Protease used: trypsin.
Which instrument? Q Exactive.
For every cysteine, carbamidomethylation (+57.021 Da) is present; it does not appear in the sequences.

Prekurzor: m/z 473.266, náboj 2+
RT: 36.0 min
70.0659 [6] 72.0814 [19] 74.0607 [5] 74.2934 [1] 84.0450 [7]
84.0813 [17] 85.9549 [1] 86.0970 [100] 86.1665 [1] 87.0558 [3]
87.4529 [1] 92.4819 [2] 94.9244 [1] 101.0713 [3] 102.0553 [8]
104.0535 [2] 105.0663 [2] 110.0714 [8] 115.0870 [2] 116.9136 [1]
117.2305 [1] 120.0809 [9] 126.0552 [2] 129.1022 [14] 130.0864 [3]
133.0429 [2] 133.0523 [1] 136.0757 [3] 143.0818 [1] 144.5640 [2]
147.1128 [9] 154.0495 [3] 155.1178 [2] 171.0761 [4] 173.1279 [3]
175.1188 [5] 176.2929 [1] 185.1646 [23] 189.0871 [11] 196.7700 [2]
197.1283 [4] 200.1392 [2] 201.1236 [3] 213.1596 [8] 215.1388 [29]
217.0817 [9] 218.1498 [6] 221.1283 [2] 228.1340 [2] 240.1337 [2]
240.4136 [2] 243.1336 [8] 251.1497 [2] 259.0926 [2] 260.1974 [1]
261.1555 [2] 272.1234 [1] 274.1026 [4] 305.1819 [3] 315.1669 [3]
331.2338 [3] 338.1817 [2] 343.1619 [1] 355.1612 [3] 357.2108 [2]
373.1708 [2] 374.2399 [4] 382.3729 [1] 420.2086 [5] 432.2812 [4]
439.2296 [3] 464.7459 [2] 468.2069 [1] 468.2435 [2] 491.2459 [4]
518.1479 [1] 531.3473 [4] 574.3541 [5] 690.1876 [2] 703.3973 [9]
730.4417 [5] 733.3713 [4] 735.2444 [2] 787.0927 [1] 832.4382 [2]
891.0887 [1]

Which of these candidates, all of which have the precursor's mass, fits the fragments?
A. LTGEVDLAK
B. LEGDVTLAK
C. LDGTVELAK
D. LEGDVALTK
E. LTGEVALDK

Answer: B

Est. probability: 99%
Ions assigned:
- 147.1128: y1
- 218.1498: y2
- 331.2338: y3
- 432.2812: y4
- 531.3473: y5
- 703.3973: y7
- 832.4382: y8
- 243.1336: b2
- 129.1022: y1-H2O
- 130.0864: y1-NH3
- 200.1392: y2-H2O
- 201.1236: y2-NH3
- 215.1388: a2
- 272.1234: GDV internal
- 373.1708: GDVT internal
- 72.0814: V immonium
- 74.0607: T immonium
- 84.0450: E-H2O immonium
- 84.0813: K-NH3 immonium
- 86.0970: L/I immonium
- 102.0553: E immonium